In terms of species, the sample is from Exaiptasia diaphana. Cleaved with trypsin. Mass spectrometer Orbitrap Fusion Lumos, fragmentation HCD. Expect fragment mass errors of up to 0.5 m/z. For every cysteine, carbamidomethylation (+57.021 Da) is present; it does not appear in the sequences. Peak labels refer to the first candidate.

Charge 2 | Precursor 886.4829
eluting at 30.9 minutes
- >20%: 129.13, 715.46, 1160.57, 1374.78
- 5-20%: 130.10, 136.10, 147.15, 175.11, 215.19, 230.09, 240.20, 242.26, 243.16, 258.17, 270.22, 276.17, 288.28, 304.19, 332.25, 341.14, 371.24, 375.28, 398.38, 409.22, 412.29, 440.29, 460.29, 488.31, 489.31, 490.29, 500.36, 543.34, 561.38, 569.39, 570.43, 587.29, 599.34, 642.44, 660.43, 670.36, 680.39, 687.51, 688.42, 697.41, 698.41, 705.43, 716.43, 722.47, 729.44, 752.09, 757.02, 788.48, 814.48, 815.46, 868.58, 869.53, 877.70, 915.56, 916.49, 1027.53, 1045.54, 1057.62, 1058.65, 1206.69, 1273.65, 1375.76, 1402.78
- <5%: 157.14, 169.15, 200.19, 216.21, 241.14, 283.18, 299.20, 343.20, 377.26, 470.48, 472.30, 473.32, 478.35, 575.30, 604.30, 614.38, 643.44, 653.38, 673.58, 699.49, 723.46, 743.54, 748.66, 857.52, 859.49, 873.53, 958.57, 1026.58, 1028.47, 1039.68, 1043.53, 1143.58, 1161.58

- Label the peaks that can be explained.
  147.15 = y1 +K, 276.17 = y2 +E, 375.28 = y3 +V, 489.31 = y4 +N, 715.46 = y6 +PE, 814.48 = y7 +V, 915.56 = y8 +T, 1043.53 = y9 +Q, 1206.69 = y10 +Y, 1374.78 = y12 +PA, 752.09 = y13++ +K, 157.14 = b2 +VG, 270.22 = b3 +L, 398.38 = b4 +K, 729.44 = b7 +PAY, 857.52 = b8 +Q, 958.57 = b9 +T, 1057.62 = b10 +V, 642.44 = b12++ +PE, 258.17 = y2-H2O, 472.30 = y4-NH3, 697.41 = y6-H2O, 1026.58 = y9-NH3, 478.35 = b5-NH3, 1039.68 = b10-H2O, 129.13 = a2, 242.26 = a3, 136.10 = imm(Y), 716.43 = y6 isotope, 1058.65 = b10 isotope, 1375.76 = y12 isotope

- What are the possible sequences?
  VGLKPAYQTVPENVEK (prob. 99%)

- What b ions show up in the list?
  b2, b3, b4, b7, b8, b9, b10 and b12.

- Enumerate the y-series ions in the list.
  y1, y2, y3, y4, y6, y7, y8, y9, y10, y12 and y13.

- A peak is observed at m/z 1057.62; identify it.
  The peak at m/z 1057.62 is the ion b10, which here means the first 10 residues (VGLKPAYQTV), charge 1+.

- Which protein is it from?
  Calx-beta domain-containing protein (A0A913YH66), residues 389 to 404.